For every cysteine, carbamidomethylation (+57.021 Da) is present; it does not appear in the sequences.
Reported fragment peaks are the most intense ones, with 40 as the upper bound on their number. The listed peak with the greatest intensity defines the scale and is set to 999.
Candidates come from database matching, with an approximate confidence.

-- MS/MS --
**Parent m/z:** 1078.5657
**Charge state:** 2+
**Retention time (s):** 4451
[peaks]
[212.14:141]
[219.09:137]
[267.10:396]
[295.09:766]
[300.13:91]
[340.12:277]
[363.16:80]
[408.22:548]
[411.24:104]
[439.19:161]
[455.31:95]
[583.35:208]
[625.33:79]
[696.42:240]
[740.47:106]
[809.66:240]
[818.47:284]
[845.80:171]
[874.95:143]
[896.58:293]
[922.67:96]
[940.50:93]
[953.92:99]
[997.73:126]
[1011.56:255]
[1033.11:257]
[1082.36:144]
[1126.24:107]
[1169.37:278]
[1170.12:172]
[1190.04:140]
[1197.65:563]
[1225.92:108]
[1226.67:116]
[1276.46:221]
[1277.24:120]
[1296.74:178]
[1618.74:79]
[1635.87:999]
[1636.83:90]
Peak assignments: 455.31 (y4) | 583.35 (y5 +Q) | 696.42 (y6 +I) | 896.58 (y8 +SI) | 1011.56 (y9 +D) | 1197.65 (y10 +W) | 1296.74 (y11 +V) | 1635.87 (y14 +PNQ) | 818.47 (y14++) | 874.95 (y15++ +L) | 295.09 (b2 +YM) | 408.22 (b3 +L) | 1618.74 (y14-NH3) | 922.67 (y16-H2O++) | 267.10 (a2) | 809.66 (y7 or y14-H2O++) | 1636.83 (y14 isotope)
Peptide: YMLLPNQVWDSIIQQATK[Label:13C(6)15N(2)]
Est. probability: 99%
PTMs: a heavy SILAC label on K18
Precursor mass error: -2.7 ppm
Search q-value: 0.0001
Protein match: Exportin-1 (XPO1, O14980)
Location: 657-674
Residues whose order the peaks leave open: Y1-M2, P5-Q7, S11-I12, Q15-K18

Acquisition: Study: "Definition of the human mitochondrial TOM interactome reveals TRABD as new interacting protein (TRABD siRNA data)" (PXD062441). Source organism: Homo sapiens. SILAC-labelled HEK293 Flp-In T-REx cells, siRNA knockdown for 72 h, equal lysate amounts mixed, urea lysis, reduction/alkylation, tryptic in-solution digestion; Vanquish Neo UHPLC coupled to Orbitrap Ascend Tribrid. Experimental condition: strain: HEK293 Flp-In T-REx; material: whole cell lysate; medium: SILAC DMEM high glucose with 10% dialyzed FBS; time: 72 h after siRNA transfection; silac mix: TRABD siRNA versus non-targeting siRNA. Digestion: trypsin. Instrument: Orbitrap Ascend; fragmentation: HCD. Fragment masses are of low resolution, good to about 0.5 m/z.